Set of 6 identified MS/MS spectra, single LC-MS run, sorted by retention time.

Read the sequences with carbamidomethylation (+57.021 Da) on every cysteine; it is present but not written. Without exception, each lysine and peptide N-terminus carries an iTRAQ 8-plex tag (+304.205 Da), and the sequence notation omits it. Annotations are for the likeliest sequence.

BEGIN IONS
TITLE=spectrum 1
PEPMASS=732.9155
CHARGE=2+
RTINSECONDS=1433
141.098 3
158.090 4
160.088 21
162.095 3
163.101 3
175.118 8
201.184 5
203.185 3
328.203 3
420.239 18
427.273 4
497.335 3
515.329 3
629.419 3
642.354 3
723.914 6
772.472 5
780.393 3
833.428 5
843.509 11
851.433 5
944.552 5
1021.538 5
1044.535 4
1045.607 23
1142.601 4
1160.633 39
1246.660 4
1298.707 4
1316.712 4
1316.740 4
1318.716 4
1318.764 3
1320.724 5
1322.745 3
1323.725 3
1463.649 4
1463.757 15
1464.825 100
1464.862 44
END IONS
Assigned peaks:
175.118 y1 +R
515.329 y5
772.472 y8 +SAV
843.509 y9 +A
944.552 y10 +T
1045.607 y11 +T
420.239 b1 +D
780.393 b5
851.433 b6 +A
1021.538 b8 +VA
158.090 y1-NH3
328.203 y3-NH3
427.273 y4-NH3
833.428 b6-H2O
723.914 parent-H2O^2
1464.825 parent
Assignment: DTTASAVAVGLR
ID confidence: 99%
Other possibilities: none
Mods: only the fixed ones | Formula: C55[13C]7H109N18[15N]O21

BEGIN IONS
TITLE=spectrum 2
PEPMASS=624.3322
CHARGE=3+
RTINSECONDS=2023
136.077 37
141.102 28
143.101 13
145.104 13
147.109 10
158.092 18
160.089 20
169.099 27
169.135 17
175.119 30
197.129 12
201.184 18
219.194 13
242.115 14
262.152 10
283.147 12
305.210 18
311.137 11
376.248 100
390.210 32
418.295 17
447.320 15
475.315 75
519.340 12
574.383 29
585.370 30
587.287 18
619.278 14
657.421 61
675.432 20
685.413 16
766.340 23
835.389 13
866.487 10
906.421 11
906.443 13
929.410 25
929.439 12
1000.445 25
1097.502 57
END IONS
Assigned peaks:
175.119 y1 +R
587.287 y5
835.389 y7 +FT
906.421 y8 +A
418.295 b1 +I
519.340 b2 +T
866.487 b5 +PSY
158.092 y1-NH3
685.413 b4-H2O
136.077 imm. Y
305.210 whole tag
Assignment: ITPSYVAFTPEGER
ID confidence: 99%
Other possibilities: none
Mods: only the fixed ones | Formula: C78[13C]7H131N20[15N]O26

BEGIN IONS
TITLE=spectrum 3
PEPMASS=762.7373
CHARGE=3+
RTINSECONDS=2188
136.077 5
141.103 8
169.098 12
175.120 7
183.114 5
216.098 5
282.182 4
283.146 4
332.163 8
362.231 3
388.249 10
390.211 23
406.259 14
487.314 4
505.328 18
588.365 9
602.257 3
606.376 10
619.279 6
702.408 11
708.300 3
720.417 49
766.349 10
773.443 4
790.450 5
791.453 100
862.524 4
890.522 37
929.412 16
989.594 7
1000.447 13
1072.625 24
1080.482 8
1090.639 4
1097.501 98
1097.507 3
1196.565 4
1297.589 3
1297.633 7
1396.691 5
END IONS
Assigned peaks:
175.120 y1 +R
390.211 y3 +SQ
619.279 y5 +ND
766.349 y6 +F
929.412 y7 +Y
1000.447 y8 +A
1097.501 y9 +P
1196.565 y10 +V
1297.633 y11 +T
1396.691 y12 +V
406.259 b1 +T
505.328 b2 +V
606.376 b3 +T
720.417 b4 +N
791.453 b5 +A
890.522 b6 +V
989.594 b7 +V
1090.639 b8 +T
602.257 y5-NH3
1080.482 y9-NH3
487.314 b2-H2O
588.365 b3-H2O
702.408 b4-H2O
773.443 b5-H2O
1072.625 b8-H2O
862.524 a6
141.103 int. PA-CO
169.098 int. PA
216.098 int. TN
332.163 int. PAY
708.300 int. PAYFND
136.077 imm. Y
Assignment: TVTNAVVTVPAYFNDSQR
ID confidence: 99%
Other possibilities: none
Mods: only the fixed ones | Formula: C94[13C]7H160N27[15N]O32

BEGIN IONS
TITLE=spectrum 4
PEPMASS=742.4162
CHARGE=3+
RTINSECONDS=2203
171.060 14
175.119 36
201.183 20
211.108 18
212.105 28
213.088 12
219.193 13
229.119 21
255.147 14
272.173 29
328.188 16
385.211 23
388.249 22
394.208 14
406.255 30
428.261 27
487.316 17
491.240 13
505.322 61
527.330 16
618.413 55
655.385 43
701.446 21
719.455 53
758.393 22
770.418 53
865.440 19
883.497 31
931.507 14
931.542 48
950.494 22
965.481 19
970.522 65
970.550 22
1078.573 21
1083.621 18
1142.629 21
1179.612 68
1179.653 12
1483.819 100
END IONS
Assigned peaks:
175.119 y1 +R
272.173 y2 +P
428.261 y4 +GV
527.330 y5 +V
655.385 y6 +Q
770.418 y7 +D
883.497 y8 +I
970.522 y9 +S
1083.621 y10 +L
406.255 b1 +T
505.322 b2 +V
618.413 b3 +I
719.455 b4 +T
931.542 b6 +PD
1142.629 b8 +PN
255.147 y2-NH3
1179.653 y11-H2O
487.316 b2-H2O
701.446 b4-H2O
213.088 int. PD
229.119 int. ID
Assignment: TVITPDPNLSIDQVGVPR
ID confidence: 99%
Other possibilities: none
Mods: only the fixed ones | Formula: C91[13C]7H165N26[15N]O31

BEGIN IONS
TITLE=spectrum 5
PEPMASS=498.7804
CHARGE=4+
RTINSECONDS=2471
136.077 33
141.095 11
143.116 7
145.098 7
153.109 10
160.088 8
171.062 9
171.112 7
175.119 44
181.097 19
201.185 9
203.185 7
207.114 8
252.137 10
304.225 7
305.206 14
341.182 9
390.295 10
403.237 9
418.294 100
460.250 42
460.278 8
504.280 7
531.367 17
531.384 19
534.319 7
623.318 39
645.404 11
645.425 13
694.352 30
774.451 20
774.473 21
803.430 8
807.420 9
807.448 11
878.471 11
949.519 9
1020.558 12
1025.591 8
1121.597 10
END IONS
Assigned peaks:
175.119 y1 +R
403.237 y3 +LD
460.250 y4 +G
623.318 y5 +Y
694.352 y6 +A
807.448 y7 +I
878.471 y8 +A
949.519 y9 +A
1020.558 y10 +A
1121.597 y11 +T
418.294 b1 +I
531.384 b2 +I
645.425 b3 +N
774.473 b4 +E
1025.591 b7-H2O
390.295 a1
171.112 int. GL
341.182 int. PTAA
136.077 imm. Y
Assignment: IINEPTAAAIAYGLDR
ID confidence: 99%
Other possibilities: none
Mods: only the fixed ones | Formula: C82[13C]7H146N23[15N]O27

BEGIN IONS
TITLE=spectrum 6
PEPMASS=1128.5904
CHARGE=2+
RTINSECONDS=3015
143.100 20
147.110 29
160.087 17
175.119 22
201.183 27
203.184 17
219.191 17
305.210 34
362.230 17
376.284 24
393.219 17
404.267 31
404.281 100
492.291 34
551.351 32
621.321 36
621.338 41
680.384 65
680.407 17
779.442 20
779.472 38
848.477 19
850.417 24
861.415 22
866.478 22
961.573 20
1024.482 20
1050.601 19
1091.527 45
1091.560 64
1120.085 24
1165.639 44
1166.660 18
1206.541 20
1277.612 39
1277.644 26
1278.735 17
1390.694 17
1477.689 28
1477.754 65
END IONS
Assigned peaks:
175.119 y1 +R
393.219 y3 +AF
492.291 y4 +V
621.338 y5 +E
850.417 y7 +ND
1091.560 y9 +LQ
1277.612 y11 +AD
1390.694 y12 +L
1477.754 y13 +S
404.281 b1 +V
551.351 b2 +F
680.384 b3 +E
779.472 b4 +V
866.478 b5 +S
1050.601 b7 +LA
1165.639 b8 +D
1278.735 b9 +L
848.477 b5-H2O
961.573 b6-H2O
376.284 a1
1120.085 parent-NH3^2
305.210 whole tag
Assignment: VFEVSLADLQNDEVAFR
ID confidence: 99%
Other possibilities: none
Mods: only the fixed ones | Formula: C94[13C]7H158N25[15N]O32

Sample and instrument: Organism of origin: Mus musculus. Sample conditions: material: cultured fibroblast cells; time: 24 h treatment; medium: DMEM with 10% fetal bovine serum; mixed in run: normal NIH-3T3 and Ras-transformed NIH-3T3 cells treated with vehicle (DMSO), geldanamycin, PU-H71 or pochoxime A. The proteins underwent trypsin digestion. Acquisition was done on TripleTOF 5600.